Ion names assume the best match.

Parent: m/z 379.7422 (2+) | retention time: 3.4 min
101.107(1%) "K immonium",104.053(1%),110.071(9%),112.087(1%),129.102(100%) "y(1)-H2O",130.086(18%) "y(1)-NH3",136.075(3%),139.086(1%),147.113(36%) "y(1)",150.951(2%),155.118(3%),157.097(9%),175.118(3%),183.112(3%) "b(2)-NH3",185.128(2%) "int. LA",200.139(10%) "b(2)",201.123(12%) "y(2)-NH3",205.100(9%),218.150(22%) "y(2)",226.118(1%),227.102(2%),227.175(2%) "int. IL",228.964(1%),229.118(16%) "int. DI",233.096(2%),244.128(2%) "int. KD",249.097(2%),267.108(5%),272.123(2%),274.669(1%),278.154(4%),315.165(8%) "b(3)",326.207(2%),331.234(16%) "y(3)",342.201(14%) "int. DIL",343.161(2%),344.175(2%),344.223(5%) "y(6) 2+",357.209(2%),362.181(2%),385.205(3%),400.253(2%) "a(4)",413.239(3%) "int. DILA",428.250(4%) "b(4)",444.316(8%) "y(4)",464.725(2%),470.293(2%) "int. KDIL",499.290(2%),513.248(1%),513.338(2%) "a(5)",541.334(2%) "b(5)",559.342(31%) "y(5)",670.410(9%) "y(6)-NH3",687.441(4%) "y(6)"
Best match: AKDILAK
Estimated confidence: 99%
PTMs: none
Molecular formula: C34H63N9O10
Theoretical neutral mass: 757.4698 Da
Matched intensity: 81%
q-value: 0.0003
Measured neutral mass: 757.470 Da
Order taken from the database: none

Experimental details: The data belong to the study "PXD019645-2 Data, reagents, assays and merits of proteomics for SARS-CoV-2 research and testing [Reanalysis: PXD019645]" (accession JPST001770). Proteins were proteolysed with trypsin. Spectrometer: Orbitrap Fusion Lumos.